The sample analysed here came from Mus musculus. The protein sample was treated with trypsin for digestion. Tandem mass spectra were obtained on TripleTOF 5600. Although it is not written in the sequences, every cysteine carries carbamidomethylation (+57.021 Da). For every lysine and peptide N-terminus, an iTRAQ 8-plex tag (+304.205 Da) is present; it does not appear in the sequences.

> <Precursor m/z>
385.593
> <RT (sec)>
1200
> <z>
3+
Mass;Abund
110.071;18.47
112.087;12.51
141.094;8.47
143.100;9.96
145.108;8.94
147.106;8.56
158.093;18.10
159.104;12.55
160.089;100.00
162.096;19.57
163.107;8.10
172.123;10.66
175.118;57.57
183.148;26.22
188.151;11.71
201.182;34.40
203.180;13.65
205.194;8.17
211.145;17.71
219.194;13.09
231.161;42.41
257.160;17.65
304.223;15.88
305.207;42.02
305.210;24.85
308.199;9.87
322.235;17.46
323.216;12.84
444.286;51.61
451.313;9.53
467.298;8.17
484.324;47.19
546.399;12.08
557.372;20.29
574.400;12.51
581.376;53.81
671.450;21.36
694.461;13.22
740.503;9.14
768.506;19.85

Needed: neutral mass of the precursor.
Neutral mass = 3 × (m/z − 1.00728) = 1153.757 Da.

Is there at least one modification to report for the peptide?
None to report.

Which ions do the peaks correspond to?
imm. R-NH3 112.087, y1-NH3 158.093, y1 175.118, b1^2 231.161, y2-NH3 257.160, int(LPP) 308.199, y4-NH3 467.298, y4 484.324, a2 546.399, b2-NH3 557.372, b2 574.400, y5 581.376, b3 671.450, y6 694.461, b4 768.506

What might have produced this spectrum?
RLPPIVR (prob. 99%)

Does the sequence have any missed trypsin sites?
The number of missed sites is 1: after R1.